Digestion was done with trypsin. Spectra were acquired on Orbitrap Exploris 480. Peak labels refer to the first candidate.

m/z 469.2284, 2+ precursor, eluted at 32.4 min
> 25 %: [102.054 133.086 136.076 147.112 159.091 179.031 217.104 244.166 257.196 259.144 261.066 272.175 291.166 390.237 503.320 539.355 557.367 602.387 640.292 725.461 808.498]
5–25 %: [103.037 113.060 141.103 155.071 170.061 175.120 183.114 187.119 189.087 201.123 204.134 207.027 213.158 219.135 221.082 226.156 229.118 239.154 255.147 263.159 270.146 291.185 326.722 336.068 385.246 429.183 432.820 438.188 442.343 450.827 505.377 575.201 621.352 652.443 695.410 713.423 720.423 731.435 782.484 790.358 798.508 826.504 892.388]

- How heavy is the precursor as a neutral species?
  In daltons, 936.442, from (m/z − 1.00728) × 2.

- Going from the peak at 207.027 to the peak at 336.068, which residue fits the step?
  The difference is 129.041, which corresponds to glutamate (E), residue mass 129.043.

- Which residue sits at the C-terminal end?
  Lysine, symbol K.

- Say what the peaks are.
  291.166 = y(3)+ | 503.320 = y(5)+ | 390.237 = y(4)+ | 147.112 = y(1)+ | 179.031 = a(2)+ | 102.054 = imm(E) | 602.387 = y(6)+ | 207.027 = b(2)+ | 336.068 = b(3)+ | 731.435 = y(7)+ | 204.134 = y(2)+ | 713.423 = y(7)-H2O+

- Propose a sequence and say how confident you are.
  GC[+45.9877]EVIVSGK
Assignment confidence: 99%
Alternative assignments: none

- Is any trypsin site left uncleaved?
  Zero.

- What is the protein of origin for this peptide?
  Small ribosomal subunit protein uS3z (RPS3A, Q9SIP7), residues 133 to 141 (shared; other genes: 3).

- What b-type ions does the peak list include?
  b2 and b3.